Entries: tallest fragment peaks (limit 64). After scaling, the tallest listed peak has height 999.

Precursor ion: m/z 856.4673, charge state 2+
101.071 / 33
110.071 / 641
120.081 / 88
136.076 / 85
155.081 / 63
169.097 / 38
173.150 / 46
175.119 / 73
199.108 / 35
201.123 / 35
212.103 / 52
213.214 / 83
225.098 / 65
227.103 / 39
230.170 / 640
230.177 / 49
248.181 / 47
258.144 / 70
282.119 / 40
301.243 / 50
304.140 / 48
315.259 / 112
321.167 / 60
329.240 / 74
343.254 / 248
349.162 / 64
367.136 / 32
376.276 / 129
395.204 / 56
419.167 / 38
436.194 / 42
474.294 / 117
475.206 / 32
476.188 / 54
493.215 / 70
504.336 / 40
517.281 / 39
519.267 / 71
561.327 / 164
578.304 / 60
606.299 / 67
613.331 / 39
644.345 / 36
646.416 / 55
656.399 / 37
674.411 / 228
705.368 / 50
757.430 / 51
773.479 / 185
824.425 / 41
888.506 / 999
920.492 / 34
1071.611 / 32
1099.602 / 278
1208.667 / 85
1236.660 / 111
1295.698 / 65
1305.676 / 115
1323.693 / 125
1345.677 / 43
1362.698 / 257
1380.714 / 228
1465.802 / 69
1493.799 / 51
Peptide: (tmt)-IMSLVDPNHSGLVT
Confidence in the match: 99%
Modified residues: a TMT 6/10/11-plex tag on the N-terminus
Molecular formula: C72[13C]4H127N18[15N]O23S
Calculated mass: 1710.9177 Da
Mass error: +1.3 ppm
Intensity explained: 77%
Cleavages seen: 11 of 13
Observed mass: 1710.920 Da
Specificity: one end was not made by the enzyme
Residues the ladder does not order: P7-N8, V13-T14
Labelled peaks: y6 613.33; y8 824.43; b1 343.25; b2 474.29; b3 561.33; b4 674.41; b5 773.48; b6 888.51; b8 1099.60; b9 1236.66; b10 1323.69; b11 1380.71; b12 1493.80; y2-H2O 201.12; b4-H2O 656.40; b10-H2O 1305.68; b11-H2O 1362.70; a1 315.26; a4 646.42; a8 1071.61; a9 1208.67; a10 1295.70; a12 1465.80; internal PN 212.10; internal HS 225.10; internal SGL 258.14; internal HSG 282.12; internal PNH 349.16; internal HSGL 395.20; internal PNHS 436.19; internal PNHSG 493.22; internal PNHSGL 606.30; immonium H 110.07; whole tag 230.17

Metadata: Derived from Homo sapiens. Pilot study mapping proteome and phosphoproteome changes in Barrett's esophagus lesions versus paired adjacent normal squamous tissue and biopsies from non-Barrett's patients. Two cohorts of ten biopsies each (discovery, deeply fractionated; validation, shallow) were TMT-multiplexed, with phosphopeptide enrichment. The sample: material: esophageal biopsy; multiplexed: Barrett's esophagus, paired adjacent normal and non-Barrett's control biopsies. Digestion: trypsin. Mass spectrometer: Q Exactive HF-X. The peak lists were processed by MaxQuant, which moves fragments of known charge to their 1+ m/z.